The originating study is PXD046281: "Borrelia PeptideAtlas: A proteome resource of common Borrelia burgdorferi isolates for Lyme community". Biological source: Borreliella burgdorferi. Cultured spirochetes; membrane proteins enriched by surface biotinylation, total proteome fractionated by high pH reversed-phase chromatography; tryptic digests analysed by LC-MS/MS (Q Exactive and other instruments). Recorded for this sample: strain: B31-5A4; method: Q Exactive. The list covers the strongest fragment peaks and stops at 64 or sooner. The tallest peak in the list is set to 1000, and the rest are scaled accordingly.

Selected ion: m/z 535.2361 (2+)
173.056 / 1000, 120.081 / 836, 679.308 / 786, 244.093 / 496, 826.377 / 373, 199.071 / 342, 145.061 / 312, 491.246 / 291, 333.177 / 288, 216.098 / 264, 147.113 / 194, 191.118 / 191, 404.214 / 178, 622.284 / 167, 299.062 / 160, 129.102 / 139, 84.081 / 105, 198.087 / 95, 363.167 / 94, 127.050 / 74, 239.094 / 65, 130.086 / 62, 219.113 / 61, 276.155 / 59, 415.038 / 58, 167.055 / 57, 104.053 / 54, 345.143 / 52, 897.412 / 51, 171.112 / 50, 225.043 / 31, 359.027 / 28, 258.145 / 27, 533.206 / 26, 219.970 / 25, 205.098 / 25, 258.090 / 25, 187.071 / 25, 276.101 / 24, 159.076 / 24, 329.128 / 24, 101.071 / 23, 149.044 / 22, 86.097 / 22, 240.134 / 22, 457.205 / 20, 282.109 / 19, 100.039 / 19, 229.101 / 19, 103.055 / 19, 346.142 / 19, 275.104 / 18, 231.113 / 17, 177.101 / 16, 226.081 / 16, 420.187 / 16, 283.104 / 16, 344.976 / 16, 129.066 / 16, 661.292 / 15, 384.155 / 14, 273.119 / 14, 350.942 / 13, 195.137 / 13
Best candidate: N(deam)GAFGMSAGEK
Confidence: confident
Modified residues: deamidation on N1
Formula: C44H68N12O17S
Error: +2.8 ppm
Matched intensity: 81%
Bond coverage: 9 of 10
Order not shown by the fragments: N1-G2
Peak identities: 84.081 immonium K-NH3, 101.071 int(GA-CO), 104.053 immonium M, 120.081 immonium F, 129.066 int(GA), 129.102 y1-H2O, 130.086 y1-NH3, 145.061 a2, 147.113 y1, 159.076 int(SA), 173.056 b2, 177.101 int(FG-CO), 187.071 int(GE), 191.118 int(AF-CO), 205.098 int(FG), 216.098 a3, 219.113 int(AF), 226.081 b3-H2O, 244.093 b3, 258.090 int(GMS-H2O), 258.145 y2-H2O, 276.101 int(GMS), 276.155 y2, 333.177 y3, 345.143 int(SAGE), 346.142 int(SAGE) isotope, 404.214 y4, 491.246 y5, 622.284 y6, 661.292 y7-H2O, 679.308 y7, 826.377 y8, 897.412 y9